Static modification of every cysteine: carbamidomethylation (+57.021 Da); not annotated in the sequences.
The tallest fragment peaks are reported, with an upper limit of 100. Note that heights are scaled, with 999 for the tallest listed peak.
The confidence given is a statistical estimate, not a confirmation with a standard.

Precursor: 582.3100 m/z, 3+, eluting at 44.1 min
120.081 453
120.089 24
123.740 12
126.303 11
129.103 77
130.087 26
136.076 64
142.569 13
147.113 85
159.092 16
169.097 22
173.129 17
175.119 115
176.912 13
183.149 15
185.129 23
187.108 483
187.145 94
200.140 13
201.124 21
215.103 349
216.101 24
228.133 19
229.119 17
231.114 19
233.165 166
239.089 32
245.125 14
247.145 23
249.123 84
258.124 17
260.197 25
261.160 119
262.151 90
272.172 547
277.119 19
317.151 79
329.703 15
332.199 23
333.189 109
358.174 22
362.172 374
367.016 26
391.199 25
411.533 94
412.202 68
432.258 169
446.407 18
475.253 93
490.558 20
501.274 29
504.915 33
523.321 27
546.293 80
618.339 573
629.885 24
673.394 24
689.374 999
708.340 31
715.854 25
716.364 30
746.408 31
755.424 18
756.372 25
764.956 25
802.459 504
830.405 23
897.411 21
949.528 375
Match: KHCRDVFLAWVASR - confident, 99%
Modified residues: only the fixed ones | Chemical formula: C78H121N25O19S | Calculated mass: 1743.8991 Da | Precursor error: +5.2 ppm | Share of listed intensity explained: 71% | Bond coverage: 8 of 13 | Species: Homo sapiens | Neutral mass: 1743.908 Da | Stretches of unproven order: K1-V6
Peaks accounted for: y6 689.374 | y5 618.339 | y7 802.459 | int DV-CO 187.108 | imm(F) 120.081 | y8 949.528 | int DVF 362.172 | int DV 215.103 | y4 432.258 | int FL-CO 233.165 | int FL 261.160 | y1 175.119 | y3 333.189 | int DVFL 475.253 | y2 262.151 | int FLA 332.199 | int LA 185.129 | int VF 247.145 | int AW 258.124 | imm(W) 159.092 | y2-NH3 245.125

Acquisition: Sample: Homo sapiens. Peptide fragmentation: HCD.